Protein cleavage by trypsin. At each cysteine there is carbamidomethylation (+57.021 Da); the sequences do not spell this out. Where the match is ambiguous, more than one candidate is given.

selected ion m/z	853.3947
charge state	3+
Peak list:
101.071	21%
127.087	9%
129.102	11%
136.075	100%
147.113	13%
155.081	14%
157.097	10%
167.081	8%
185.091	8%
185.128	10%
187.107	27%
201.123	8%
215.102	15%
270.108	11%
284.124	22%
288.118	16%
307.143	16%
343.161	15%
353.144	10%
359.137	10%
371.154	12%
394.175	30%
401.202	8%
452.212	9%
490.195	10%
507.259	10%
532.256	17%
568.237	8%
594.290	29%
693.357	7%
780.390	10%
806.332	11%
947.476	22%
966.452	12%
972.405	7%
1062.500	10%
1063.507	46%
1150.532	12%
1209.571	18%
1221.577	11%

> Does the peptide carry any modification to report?
Yes - oxidation on M4.

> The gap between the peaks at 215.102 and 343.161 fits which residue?
A difference of 128.059 is observed; it matches glutamine (Q), residue mass 128.059.

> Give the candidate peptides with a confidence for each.
DVQM[Oxidation]TQSPSYLAASPGESVSISCK - 99%

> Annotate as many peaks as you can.
imm Q at 101.071, int PG-CO at 127.087, y1-H2O+ at 129.102, imm Y at 136.075, y1+ at 147.113, int PG at 155.081, int SP-CO at 157.097, int SP-H2O at 167.081, int SP at 185.091, int LA at 185.128, a2+ at 187.107, int SI at 201.123, b2+ at 215.102, int PGE at 284.124, y2+ at 307.143, b3+ at 343.161, int SPGE at 371.154, y3+ at 394.175, b4+ at 490.195, y4+ at 507.259, y10++ at 532.256, y5+ at 594.290, y6+ at 693.357, y7+ at 780.390, b7+ at 806.332, y9+ at 966.452, b9-H2O+ at 972.405, y10+ at 1063.507, y11+ at 1150.532, y12+ at 1221.577

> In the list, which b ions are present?
b2, b3, b4 and b7.

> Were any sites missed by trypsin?
Missed sites: 0.

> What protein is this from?
Ig kappa chain V region S211 (P01681), residues 1 to 24; the same sequence is also encoded elsewhere (other genes: 3).

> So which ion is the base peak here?
That's imm Y at m/z 136.075, in other words the immonium ion of tyrosine.